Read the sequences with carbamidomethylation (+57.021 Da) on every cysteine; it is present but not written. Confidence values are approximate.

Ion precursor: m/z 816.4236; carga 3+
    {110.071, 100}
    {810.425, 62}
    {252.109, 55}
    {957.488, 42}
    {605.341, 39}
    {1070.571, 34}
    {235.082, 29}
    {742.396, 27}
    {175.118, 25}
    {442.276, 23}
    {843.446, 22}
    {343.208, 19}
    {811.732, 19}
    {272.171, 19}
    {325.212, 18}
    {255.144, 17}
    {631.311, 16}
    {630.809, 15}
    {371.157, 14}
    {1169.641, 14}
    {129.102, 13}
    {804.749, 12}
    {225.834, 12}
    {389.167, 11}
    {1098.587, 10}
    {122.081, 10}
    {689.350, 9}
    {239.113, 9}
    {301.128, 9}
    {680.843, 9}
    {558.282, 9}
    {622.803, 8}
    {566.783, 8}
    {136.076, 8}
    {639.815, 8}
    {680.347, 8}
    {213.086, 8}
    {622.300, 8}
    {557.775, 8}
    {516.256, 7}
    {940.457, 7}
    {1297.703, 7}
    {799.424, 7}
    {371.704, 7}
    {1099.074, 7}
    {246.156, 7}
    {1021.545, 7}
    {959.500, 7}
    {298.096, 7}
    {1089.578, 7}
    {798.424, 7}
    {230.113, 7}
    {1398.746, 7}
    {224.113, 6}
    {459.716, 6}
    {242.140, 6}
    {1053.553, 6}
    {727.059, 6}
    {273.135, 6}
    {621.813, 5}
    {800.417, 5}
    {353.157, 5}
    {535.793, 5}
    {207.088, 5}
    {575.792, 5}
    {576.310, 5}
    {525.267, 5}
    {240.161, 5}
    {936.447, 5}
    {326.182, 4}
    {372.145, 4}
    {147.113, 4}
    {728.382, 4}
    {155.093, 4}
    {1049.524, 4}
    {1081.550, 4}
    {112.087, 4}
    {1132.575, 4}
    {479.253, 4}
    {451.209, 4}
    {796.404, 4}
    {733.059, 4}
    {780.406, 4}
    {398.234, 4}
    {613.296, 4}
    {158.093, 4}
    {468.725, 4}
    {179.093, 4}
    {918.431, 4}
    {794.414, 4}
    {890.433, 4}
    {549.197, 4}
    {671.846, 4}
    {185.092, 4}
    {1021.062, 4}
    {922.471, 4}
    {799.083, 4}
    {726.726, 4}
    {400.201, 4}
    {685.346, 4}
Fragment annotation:
ion	m/z
y1 +R	175.118
y2 +P	272.171
y3 +A	343.208
y4 +V	442.276
y5 +Y	605.341
y6 +H	742.396
y6 2+	371.704
y7 +T	843.446
y8 +N	957.488
y8 2+	479.253
y9 +L	1070.571
y9 2+	535.793
y10 +V	1169.641
y11 +Q	1297.703
y12 +T	1398.746
b7	936.447
b7 2+	468.725
b8 +L	1049.524
b8 2+	525.267
b9 2+ +T	575.792
b10 2+ +Q	639.815
b11 2+ +V	689.350
y1-NH3	158.093
y2-NH3	255.144
y3-NH3	326.182
y8-NH3	940.457
y9-NH3	1053.553
y10-H2O 2+	576.310
b7-H2O	918.431
b7-H2O 2+	459.716
b8-H2O 2+	516.256
b9-H2O 2+	566.783
b10-H2O 2+	630.809
b10-NH3 2+	631.311
b11-H2O 2+	680.347
b11-NH3 2+	680.843
precursor-H2O 3+	810.425
internal-NH-CO	224.113
internal-TQ	230.113
internal-TH	239.113
internal-NH	252.109
internal-HY-CO	273.135
internal-HC	298.096
internal-HY	301.128
internal-NTH	353.157
internal-NHH	389.167
internal-HYV	400.201
internal-NHHC	549.197
immonium H	110.071
immonium R-NH3	112.087
immonium Y	136.076
Top candidate: MKNHHCKLTQVLNTHYVAPR
Match probability: 99%
Runners-up: none found
PTMs: only the fixed ones; Formula: C106H171N35O28S2; Error: +0.6 ppm; Cleavages seen: 13 of 19; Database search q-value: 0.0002; Measured neutral mass: 2446.249 Da

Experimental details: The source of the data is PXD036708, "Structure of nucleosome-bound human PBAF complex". The sample was taken from Homo sapiens. The sample: strain: Expi293F; material: purified recombinant PBAF complex bound to acetylated nucleosome; treatment: DSS cross-linking with ADP-BeF3. Proteins were digested with trypsin. The instrument was Q Exactive, and the fragmentation method was HCD.